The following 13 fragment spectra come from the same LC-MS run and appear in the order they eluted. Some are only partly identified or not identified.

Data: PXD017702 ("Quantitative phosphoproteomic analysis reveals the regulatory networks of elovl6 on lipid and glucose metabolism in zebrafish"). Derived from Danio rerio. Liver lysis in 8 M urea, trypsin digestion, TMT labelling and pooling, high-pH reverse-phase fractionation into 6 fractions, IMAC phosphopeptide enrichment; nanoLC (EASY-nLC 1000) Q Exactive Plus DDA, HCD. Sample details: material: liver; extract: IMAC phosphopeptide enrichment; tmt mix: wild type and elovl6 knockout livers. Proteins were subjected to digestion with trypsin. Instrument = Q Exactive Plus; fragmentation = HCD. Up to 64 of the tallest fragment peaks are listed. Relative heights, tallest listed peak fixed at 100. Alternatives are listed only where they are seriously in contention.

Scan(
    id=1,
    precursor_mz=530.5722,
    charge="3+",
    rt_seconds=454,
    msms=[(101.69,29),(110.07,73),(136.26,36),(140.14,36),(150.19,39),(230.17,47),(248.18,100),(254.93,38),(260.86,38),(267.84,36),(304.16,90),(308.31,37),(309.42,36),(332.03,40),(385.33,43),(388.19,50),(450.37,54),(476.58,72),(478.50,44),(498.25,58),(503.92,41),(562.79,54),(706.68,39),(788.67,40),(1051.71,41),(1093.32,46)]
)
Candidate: no confident match

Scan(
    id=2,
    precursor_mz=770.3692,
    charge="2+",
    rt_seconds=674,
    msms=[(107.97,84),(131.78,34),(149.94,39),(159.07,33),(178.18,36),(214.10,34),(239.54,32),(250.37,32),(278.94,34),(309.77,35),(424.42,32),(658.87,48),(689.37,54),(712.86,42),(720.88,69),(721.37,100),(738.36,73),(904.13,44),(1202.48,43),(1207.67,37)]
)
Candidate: no confident match

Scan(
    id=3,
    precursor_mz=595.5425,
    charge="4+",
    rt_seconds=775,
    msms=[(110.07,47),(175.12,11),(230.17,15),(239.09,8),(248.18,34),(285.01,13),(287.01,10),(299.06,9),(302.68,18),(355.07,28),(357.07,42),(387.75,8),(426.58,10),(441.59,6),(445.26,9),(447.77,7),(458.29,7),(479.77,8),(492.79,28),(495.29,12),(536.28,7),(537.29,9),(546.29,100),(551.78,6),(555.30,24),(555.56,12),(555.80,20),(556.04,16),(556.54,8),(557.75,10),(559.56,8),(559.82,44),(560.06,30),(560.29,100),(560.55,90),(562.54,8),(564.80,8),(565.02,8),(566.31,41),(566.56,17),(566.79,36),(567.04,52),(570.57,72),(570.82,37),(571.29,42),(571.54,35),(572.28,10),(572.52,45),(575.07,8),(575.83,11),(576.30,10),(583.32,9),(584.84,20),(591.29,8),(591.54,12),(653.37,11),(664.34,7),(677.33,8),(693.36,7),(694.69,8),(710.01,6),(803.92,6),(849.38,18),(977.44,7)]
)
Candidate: no reliable match

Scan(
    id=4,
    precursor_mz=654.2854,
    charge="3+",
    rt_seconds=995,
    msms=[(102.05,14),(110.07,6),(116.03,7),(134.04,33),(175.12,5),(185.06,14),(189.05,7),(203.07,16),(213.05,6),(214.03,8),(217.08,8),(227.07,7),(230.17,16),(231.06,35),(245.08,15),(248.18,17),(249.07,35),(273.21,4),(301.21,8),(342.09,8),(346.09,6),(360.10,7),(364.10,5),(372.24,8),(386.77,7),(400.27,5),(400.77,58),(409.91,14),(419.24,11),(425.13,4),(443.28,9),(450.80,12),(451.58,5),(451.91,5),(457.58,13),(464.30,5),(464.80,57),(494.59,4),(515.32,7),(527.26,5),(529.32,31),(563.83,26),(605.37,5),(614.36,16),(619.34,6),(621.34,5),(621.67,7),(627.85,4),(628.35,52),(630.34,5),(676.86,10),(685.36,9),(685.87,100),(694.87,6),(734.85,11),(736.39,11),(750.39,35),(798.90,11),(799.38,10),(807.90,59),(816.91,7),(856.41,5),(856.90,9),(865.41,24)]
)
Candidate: not identified

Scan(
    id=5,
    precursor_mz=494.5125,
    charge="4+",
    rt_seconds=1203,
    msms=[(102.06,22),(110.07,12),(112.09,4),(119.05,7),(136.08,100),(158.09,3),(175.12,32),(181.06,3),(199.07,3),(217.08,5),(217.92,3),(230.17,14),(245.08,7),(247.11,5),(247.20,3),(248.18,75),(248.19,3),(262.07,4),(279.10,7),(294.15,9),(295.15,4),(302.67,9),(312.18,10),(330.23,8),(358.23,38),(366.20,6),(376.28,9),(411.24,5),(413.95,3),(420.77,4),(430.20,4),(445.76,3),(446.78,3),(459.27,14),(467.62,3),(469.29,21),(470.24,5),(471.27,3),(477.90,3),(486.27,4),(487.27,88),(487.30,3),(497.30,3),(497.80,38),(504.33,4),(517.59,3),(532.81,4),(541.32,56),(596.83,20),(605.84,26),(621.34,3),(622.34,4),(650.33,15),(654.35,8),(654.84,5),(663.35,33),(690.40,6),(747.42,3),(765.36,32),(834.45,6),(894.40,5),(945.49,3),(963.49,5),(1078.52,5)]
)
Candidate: no peptide assigned

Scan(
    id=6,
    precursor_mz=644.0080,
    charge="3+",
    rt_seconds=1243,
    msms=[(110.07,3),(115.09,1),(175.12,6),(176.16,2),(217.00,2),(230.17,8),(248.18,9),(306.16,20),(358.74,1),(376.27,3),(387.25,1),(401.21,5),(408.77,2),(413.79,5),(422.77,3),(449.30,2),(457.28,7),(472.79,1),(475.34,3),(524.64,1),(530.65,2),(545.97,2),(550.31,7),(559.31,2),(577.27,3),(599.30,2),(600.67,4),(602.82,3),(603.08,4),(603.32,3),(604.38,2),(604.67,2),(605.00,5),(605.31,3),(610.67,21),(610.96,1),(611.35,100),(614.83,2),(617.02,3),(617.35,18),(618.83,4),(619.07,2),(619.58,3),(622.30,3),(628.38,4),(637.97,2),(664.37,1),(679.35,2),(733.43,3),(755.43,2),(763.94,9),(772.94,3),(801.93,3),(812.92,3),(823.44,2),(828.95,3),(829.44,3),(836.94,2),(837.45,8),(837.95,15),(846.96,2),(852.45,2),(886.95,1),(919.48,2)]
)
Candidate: (+229.16)-EK(+229.16)QS(+79.97)ADEEVK(+229.16)
Confidence: likely
Identified fragments: {"230.17": "intact tag", "358.74": "b2^2", "376.27": "y1", "422.77": "b3^2", "457.28": "b4-H3PO4^2", "475.34": "y2", "550.31": "b6-H3PO4^2", "599.30": "b6^2", "604.38": "y3", "611.35": "precursor-H3PO4^3", "614.83": "b7-H3PO4^2", "679.35": "b8-H3PO4^2", "733.43": "y4", "919.48": "y6"}

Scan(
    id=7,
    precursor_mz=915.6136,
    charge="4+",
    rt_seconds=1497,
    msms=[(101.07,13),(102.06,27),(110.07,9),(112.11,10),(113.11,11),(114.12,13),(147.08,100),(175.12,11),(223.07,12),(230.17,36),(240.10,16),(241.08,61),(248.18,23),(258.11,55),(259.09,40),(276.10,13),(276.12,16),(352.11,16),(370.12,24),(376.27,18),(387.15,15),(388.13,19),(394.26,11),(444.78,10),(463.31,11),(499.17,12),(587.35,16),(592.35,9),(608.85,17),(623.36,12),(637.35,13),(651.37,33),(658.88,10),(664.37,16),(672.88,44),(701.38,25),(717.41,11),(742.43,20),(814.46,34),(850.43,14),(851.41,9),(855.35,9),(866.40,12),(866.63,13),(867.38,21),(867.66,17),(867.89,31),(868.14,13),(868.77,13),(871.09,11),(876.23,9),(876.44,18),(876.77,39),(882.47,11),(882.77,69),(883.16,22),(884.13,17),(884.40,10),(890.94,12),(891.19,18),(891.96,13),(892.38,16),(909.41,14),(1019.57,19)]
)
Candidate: unassigned

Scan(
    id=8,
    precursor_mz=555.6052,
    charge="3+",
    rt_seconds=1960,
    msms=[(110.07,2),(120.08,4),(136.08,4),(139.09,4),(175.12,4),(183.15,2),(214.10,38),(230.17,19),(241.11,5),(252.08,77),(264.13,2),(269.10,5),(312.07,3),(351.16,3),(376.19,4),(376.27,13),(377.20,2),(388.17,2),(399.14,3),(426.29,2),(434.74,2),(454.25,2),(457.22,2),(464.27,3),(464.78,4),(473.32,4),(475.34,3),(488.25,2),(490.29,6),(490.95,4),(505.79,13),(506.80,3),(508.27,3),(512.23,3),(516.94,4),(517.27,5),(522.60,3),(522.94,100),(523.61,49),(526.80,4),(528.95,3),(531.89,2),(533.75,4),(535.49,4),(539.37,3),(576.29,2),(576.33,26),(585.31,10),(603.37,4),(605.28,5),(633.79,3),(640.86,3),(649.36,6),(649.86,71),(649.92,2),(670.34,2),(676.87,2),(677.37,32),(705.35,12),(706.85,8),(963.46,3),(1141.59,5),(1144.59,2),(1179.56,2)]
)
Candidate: unassigned

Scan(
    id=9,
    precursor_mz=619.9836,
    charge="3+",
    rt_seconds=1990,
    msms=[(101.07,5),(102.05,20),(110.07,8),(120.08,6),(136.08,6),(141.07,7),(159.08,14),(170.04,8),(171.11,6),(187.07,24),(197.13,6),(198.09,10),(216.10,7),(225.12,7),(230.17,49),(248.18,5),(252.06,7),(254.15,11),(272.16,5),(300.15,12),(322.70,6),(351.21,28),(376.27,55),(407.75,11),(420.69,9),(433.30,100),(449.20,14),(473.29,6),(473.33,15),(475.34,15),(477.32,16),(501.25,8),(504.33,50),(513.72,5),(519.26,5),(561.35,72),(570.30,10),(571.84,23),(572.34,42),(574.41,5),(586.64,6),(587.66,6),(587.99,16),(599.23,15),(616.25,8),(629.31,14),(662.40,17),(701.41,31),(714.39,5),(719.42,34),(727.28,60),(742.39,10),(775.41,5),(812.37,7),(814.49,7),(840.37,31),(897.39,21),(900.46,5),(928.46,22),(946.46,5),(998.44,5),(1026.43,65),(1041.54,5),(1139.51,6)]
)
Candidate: (+229.16)-SS(+79.97)EQVGVGLGSDGK(+229.16)
Confidence: toss-up
Runners-up: (+229.16)-S(+79.97)SEQVGVGLGSDGK(+229.16) (long shot)
The fragments leave the site open.
Identified fragments under the best match: {"101.07": "imm. Q", "102.05": "imm. E", "230.17": "intact tag", "376.27": "y1", "433.30": "y2", "742.39": "b5-H3PO4", "812.37": "a5", "840.37": "b5", "897.39": "b6"}

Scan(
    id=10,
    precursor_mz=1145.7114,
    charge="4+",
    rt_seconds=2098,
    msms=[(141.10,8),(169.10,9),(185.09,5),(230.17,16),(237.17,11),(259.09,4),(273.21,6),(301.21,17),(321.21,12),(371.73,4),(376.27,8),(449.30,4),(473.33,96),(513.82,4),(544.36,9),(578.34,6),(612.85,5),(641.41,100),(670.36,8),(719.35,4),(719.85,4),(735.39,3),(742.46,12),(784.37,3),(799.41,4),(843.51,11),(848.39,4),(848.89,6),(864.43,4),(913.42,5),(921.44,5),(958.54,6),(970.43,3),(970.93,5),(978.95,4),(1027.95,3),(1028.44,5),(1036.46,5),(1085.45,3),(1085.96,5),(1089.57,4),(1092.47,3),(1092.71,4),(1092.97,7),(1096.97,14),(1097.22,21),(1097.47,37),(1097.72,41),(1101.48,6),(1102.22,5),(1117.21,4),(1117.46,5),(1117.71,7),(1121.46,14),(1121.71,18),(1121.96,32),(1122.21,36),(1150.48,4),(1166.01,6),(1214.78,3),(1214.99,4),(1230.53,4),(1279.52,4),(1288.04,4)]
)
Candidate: unassigned

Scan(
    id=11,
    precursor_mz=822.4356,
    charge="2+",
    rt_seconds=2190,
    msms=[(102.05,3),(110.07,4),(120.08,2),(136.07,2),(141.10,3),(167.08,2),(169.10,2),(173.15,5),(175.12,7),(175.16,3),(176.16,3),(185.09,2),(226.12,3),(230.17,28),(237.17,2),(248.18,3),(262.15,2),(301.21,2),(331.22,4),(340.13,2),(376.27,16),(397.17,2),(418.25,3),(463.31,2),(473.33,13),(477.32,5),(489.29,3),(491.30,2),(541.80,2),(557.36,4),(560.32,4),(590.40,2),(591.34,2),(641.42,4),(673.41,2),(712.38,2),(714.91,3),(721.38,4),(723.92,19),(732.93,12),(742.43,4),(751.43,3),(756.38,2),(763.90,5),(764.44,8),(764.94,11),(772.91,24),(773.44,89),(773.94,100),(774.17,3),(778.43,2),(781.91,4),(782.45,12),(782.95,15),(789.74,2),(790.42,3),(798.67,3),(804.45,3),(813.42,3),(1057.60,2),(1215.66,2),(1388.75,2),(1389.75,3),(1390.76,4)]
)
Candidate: (+229.16)-TSAALS(+79.97)TVGTAISR
Confidence: very likely
Modifications: a TMT 6/10/11-plex tag on the N-terminus and phosphorylation on S6
Precursor error: +4.4 ppm
Protein: Tpd52 like 2b isoform X1 (tpd52l2b, A0A8M9PWB5)
Protein's organism: Danio rerio
Identified fragments: {"175.12": "y1", "230.17": "intact tag", "262.15": "y2", "331.22": "b1", "418.25": "b2", "489.29": "b3", "560.32": "b4", "673.41": "b5", "742.43": "b6-H3PO4", "773.44": "precursor-H3PO4^2", "773.94": "precursor-H3PO4^2 iso1", "804.45": "y8", "813.42": "precursor-H2O^2", "1057.60": "y11-H3PO4", "1215.66": "y13-H3PO4"}

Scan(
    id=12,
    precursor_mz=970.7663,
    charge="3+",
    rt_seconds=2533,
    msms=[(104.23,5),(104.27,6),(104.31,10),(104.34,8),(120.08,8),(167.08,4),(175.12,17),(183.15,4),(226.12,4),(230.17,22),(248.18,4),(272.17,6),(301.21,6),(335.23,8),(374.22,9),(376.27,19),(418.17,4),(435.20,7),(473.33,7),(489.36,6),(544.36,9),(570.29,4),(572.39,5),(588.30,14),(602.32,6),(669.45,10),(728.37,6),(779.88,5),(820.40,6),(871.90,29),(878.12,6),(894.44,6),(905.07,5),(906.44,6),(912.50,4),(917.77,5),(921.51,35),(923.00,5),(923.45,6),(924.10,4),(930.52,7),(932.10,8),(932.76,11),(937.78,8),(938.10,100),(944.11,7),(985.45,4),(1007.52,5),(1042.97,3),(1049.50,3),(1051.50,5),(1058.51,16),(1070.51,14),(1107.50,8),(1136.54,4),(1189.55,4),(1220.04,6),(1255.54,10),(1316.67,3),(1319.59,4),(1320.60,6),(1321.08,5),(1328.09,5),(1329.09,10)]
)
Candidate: (+229.16)-GSPQEC(+57.02)LS(+79.97)PFSRPSMTQFEMER
Confidence: very likely
Modifications: a TMT 6/10/11-plex tag on the N-terminus, carbamidomethylation on C6 and phosphorylation on S8
Precursor error: +0.7 ppm
Protein: Prospero homeobox protein 1a isoform X1 (prox1a, A0AC58HM34)
Protein's organism: Danio rerio
Identified fragments: {"120.08": "imm. F", "175.12": "y1", "230.17": "intact tag", "374.22": "b2", "418.17": "y3-NH3", "435.20": "y3", "728.37": "b5", "871.90": "y14^2", "938.10": "precursor-H3PO4^3", "1042.97": "y17-H3PO4^2", "1051.50": "b17-H3PO4^2", "1070.51": "b8-H3PO4", "1107.50": "y18-H3PO4^2", "1189.55": "b19-H3PO4^2", "1220.04": "y20-H3PO4^2", "1255.54": "y10", "1319.59": "b21-H3PO4^2"}

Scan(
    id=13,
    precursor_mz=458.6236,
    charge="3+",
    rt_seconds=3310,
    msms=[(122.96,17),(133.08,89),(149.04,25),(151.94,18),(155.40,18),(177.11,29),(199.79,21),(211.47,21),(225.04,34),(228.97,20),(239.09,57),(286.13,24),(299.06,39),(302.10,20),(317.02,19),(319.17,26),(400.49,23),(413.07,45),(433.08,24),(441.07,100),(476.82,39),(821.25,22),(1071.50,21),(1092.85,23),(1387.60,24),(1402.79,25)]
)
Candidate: unassigned